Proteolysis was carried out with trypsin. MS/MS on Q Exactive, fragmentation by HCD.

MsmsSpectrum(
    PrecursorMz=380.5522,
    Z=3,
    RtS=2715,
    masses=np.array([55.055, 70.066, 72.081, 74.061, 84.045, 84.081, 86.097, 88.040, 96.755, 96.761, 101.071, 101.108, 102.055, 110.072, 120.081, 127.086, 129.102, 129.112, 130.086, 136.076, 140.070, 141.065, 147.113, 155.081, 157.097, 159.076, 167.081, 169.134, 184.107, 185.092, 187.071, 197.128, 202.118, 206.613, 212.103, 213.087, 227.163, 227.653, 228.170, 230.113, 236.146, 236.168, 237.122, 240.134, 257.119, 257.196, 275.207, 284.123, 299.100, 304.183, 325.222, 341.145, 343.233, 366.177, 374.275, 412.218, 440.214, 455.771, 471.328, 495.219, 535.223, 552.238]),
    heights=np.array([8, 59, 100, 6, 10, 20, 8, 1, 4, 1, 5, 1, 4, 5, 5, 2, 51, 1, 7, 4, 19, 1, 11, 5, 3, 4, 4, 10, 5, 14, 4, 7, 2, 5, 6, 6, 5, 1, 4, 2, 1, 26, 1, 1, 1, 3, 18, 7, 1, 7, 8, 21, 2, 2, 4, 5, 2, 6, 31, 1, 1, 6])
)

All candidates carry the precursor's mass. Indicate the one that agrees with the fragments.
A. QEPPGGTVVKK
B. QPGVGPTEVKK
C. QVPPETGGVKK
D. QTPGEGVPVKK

Result: D, QTPGEGVPVKK.

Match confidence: 0.99
Fragment annotation:
y1 +K: 147.11
y1^2: 74.06
y2 +K: 275.21
y3 +V: 374.28
y4 +P: 471.33
y4^2: 236.17
y9^2: 455.77
y9^3: 304.18
b2 +QT: 230.11
y1-H2O: 129.10
y1-NH3: 130.09
y2-H2O: 257.20
y4-NH3^2: 227.65
b2-H2O: 212.10
b2-NH3: 213.09
b4-H2O: 366.18
b5-H2O: 495.22
b6-H2O: 552.24
a1: 101.07
a2: 202.12
PG-CO internal: 127.09
PG internal: 155.08
GV internal: 157.10
GE-CO internal: 159.08
VP-CO internal: 169.13
GE internal: 187.07
VP internal: 197.13
VK internal: 228.17
PGE internal: 284.12
PVK internal: 325.22
PGEG internal: 341.15
PGEGV internal: 440.21
imm(P): 70.07
imm(V): 72.08
imm(E-H2O): 84.05
imm(K-NH3): 84.08
imm(K): 101.11
imm(E): 102.06